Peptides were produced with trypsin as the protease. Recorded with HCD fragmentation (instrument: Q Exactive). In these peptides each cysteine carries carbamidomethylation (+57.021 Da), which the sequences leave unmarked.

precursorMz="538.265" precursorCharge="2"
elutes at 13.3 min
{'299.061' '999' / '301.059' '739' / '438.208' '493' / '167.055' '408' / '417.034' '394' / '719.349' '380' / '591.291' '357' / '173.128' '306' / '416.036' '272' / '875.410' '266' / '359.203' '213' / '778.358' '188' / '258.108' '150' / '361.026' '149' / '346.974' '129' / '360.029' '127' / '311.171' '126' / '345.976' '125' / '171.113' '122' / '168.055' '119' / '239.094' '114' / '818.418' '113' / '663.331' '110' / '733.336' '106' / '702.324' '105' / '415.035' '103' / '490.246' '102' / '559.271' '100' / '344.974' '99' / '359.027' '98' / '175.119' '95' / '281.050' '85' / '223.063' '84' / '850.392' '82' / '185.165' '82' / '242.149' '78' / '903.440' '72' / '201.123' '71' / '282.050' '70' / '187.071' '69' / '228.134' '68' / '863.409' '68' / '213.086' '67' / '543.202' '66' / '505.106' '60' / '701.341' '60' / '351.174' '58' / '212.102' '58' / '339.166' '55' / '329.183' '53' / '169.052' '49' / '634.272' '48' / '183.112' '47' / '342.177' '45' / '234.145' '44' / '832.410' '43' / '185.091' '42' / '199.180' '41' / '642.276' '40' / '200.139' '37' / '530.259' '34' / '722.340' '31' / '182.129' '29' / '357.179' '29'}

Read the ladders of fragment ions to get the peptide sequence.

The 2+ precursor at m/z 538.265 corresponds to a neutral mass of 1074.515 Da.

From the C-terminus, the y series, with water plus one proton (19.018) as its origin:
y1 175.119: +156.101 = R
y3 359.203: +184.084 = perhaps P + S (order unknown)
y4 490.246: +131.043 = M
y5 591.291: +101.045 = T
y6 719.349: +128.058 = Q
y7 818.418: +99.069 = V
Gap between the last y ion and the whole peptide (MH+): 257.10 = perhaps A + W, or E + Q (order unknown)

b fragments, read from the N-terminus, starting with one proton (1.007):
b ion 187.071: +186.064 = perhaps W, or A + D, or E + G (order unknown)
b ion 258.108: +71.037 = A
b ion 357.179: +99.071 = V

Putting the steps together: [186.064 Da]AVQTM[184.084 Da]R. This is not a full sequence.

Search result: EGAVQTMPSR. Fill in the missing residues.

EG weighs 186.064, for the gap of 186.064.
PS weighs 184.085, for the gap of 184.084.
The whole peptide comes to 1074.513 Da, against 1074.515 measured.

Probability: 99%
Explained peaks: 175.12 [y_1] | 187.07 [b_2] | 228.13 [int(GAV)] | 258.11 [b_3] | 329.18 [a_4] | 339.17 [b_4-H2O] | 342.18 [y_3-NH3] | 351.17 [y_6-H2O^2+] | 357.18 [b_4] | 359.20 [y_3] | 490.25 [y_4] | 591.29 [y_5] | 701.34 [y_6-H2O] | 702.32 [y_6-NH3] | 719.35 [y_6] | 818.42 [y_7]